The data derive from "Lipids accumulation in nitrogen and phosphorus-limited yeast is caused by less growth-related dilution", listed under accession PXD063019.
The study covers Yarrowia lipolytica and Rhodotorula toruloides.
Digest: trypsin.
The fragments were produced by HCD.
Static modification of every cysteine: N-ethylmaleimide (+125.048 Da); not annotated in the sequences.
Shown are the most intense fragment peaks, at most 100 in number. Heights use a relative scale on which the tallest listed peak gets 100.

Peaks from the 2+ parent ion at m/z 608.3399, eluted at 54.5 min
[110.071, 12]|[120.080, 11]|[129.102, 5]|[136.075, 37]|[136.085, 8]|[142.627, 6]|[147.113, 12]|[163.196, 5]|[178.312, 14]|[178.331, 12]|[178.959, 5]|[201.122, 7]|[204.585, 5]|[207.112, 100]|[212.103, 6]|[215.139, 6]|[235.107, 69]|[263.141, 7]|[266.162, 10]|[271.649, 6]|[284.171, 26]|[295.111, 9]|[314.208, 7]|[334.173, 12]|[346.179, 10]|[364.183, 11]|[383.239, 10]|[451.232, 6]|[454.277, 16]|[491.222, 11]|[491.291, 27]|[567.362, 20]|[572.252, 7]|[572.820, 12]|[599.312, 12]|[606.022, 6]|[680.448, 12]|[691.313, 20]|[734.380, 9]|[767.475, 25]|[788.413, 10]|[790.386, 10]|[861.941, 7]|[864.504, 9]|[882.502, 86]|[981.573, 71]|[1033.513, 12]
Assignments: y1 +K (147.11), y2 +H (284.17), y3 +V (383.24), y4 +A (454.28), y5 +L (567.36), y6 +L (680.45), y7 +S (767.48), y8 +D (882.50), y9 +V (981.57), y9++ (491.29), y10++ +Y (572.82), b2 +AY (235.11), b3 +V (334.17), y1-H2O (129.10), y2-H2O (266.16), y8-H2O (864.50), a2 (207.11), int(SL) (201.12), int(YV) (263.14), int(SLL) (314.21), imm H (110.07), imm Y (136.08)
Plausible peptides:
* AYVDSLLAVHK (confidence 99%)
Modified residues: none
Theoretical neutral mass: 1214.6659 Da
Intensity explained: 72%
Bond coverage: 10 of 10
Measured neutral mass: 1214.665 Da